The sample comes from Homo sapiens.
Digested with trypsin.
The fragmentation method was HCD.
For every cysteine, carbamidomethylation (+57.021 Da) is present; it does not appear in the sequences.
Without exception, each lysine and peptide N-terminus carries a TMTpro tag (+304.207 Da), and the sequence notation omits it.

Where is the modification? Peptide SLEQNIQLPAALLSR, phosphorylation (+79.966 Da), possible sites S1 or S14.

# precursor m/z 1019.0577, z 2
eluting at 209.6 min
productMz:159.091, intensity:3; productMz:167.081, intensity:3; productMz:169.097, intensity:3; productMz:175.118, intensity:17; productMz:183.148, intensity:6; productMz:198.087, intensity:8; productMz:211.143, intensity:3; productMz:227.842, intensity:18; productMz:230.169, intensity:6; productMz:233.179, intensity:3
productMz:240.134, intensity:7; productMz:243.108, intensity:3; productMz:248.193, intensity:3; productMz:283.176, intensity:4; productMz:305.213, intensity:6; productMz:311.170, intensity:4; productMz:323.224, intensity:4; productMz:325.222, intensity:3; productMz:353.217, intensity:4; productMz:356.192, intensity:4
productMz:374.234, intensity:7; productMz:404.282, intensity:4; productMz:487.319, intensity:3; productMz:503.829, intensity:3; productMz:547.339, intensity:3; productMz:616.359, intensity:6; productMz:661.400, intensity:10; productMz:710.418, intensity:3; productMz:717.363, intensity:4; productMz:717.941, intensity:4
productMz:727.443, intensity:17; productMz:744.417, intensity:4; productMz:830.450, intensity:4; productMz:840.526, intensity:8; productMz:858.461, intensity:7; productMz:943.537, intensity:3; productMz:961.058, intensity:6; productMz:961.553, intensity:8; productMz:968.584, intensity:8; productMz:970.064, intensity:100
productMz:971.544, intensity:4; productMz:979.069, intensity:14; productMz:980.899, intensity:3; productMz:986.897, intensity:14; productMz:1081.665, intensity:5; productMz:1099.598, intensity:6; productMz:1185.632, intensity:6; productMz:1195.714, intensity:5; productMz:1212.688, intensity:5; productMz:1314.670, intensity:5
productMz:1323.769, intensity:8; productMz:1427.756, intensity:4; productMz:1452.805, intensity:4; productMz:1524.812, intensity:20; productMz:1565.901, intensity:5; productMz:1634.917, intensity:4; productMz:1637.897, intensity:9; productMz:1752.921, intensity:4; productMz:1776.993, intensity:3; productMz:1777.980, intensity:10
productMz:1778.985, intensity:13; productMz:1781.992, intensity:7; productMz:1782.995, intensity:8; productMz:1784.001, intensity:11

Evidence: y7 at 727.443, y8 at 840.526 and y9 at 968.584. Fits S1. Does not fit S14. The modification is on S1: S(ph)LEQNIQLPAALLSR.

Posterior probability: 0.99
Ions assigned:
- 175.118: y1
- 727.443: y7
- 840.526: y8
- 968.584: y9
- 1081.665: y10
- 1195.714: y11
- 1323.769: y12
- 1452.805: y13
- 1565.901: y14
- 710.418: y7-NH3
- 487.319: b2-H3PO4
- 616.359: b3-H3PO4
- 744.417: b4-H3PO4
- 858.461: b5-H3PO4
- 971.544: b6-H3PO4
- 1099.598: b7-H3PO4
- 1212.688: b8-H3PO4
- 970.064: precursor-H3PO4++
- 169.097: int. PA
- 183.148: int. LP-CO
- 211.143: int. LP
- 240.134: int. PAA
- 243.108: int. QN
- 353.217: int. LPAA
- 356.192: int. QNI
- 305.213: tag ion